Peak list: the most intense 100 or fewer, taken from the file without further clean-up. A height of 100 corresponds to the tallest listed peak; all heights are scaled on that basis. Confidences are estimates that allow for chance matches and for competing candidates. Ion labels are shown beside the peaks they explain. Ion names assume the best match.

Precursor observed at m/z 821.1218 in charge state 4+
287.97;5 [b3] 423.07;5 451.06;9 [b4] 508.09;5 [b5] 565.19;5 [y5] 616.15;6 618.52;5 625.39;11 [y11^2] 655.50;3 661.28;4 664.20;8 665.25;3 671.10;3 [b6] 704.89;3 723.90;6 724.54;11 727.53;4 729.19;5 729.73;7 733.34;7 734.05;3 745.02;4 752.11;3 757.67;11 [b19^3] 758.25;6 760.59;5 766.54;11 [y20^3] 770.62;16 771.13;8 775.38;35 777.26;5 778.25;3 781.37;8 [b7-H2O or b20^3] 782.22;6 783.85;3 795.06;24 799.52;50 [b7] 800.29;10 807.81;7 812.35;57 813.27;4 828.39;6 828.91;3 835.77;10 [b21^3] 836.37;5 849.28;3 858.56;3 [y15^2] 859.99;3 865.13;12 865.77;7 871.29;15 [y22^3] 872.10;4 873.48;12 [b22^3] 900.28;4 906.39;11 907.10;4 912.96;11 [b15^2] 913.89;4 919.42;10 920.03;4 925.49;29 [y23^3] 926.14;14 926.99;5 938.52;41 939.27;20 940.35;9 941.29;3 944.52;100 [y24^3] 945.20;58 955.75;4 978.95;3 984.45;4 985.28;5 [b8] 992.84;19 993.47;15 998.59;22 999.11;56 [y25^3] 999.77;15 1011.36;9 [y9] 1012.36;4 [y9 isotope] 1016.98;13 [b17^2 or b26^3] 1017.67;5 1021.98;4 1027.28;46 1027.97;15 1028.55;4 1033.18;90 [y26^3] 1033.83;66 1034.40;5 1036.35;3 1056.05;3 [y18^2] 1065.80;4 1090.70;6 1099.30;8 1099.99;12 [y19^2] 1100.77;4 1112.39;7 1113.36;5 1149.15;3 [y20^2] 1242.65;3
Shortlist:
1. SPCYGYQWVSEEHEEAHHTAYLVFSPSK (0.99)
Precursor mass error: +0.6 ppm
Matched intensity: 39%
Cleavages seen: 16 of 27
Measured neutral mass: 3280.458 Da

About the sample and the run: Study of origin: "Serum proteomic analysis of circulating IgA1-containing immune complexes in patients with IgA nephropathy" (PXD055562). The sample was taken from Homo sapiens. The study asks which serum proteins travel with IgA1 in circulating immune complexes in IgA nephropathy. Serum IgA1 from patients and healthy controls was purified and separated by size exclusion chromatography into three molecular forms: immune complexes, polymeric IgA1 and monomeric IgA1. Each form was proteolytically digested and its proteome profiled by LC-MS. The proteins were cleaved with trypsin. The experiment used LTQ Orbitrap Velos as its mass spectrometer. Fragment masses are of low resolution, good to about 0.5 m/z.